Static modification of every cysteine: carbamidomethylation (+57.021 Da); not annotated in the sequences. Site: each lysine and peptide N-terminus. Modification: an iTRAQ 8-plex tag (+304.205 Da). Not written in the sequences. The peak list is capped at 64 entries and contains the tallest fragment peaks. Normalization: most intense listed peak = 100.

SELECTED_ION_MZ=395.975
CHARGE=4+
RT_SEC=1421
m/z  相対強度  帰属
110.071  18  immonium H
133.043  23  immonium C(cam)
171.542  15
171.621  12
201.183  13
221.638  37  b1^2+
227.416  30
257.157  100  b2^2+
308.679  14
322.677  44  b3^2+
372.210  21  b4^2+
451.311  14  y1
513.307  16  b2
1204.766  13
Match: HAMVVCQK
Match confidence: 99%
PTMs: only the fixed ones
Bonds covered: 5 of 7
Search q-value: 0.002
Stretches of unproven order: V5-Q7

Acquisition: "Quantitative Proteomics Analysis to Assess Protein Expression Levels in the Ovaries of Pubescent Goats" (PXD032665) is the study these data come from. The biological source of the sample is Capra hircus. Sample conditions: strain: Anhui white goat; material: ovary; itraq mix: prepubertal and pubertal ovaries. The proteins had been digested by trypsin. The spectra were recorded on Q Exactive HF.